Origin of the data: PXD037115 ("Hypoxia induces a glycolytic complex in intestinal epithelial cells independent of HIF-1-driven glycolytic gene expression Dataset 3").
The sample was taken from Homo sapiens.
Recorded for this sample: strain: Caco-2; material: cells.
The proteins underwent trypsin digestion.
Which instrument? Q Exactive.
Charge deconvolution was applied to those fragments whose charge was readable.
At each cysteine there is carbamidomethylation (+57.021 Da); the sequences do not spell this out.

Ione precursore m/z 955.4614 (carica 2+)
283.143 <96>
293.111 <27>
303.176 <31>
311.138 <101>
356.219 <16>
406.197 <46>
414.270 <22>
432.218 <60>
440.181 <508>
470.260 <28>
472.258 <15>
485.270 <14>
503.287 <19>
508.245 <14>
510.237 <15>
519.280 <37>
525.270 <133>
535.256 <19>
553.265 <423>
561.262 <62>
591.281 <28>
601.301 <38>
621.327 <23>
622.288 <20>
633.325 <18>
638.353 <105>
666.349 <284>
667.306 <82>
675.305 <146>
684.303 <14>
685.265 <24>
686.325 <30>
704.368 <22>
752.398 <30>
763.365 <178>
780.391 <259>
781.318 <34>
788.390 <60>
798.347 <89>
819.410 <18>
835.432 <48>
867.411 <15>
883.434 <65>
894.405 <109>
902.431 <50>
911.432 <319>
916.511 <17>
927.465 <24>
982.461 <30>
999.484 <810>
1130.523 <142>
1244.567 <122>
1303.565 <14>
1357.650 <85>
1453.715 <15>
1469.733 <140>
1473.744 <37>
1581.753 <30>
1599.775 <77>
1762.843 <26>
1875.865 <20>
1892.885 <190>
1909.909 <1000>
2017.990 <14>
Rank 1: FYEILNMPNLNEEQR (near certain, 99%)
Intensity explained: 84%; Backbone bonds with an ion: 13 of 14; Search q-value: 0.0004; Protein match: Immunoglobulin G-binding protein A (spa, P38507); Organism: Staphylococcus aureus; Precursor neutral mass: 1908.908 Da; Cleavage: one end was not made by the enzyme; Order not shown by the fragments: Q14-R15
Ion assignments:
parent	1909.91
y8	999.48
b3	440.18
b4	553.27
b7	911.43
b5	666.35
b6	780.39
b6-17	763.37
y5	675.31
y9	1130.52
a4	525.27
y10	1244.57
b7-17	894.41
a5	638.35
b2	311.14
a2	283.14
y11	1357.65
y13	1599.78
a7	883.43
y4	561.26
y3	432.22
y6	788.39
y7	902.43
internal YEI	406.20
internal YEIL	519.28
y2	303.18
y8-17	982.46
y13-18	1581.75
a6	752.40
internal EILN	470.26
internal YE	293.11
y14	1762.84
b4-18	535.26
internal EIL	356.22
internal ILNM	472.26
y12-17	1453.72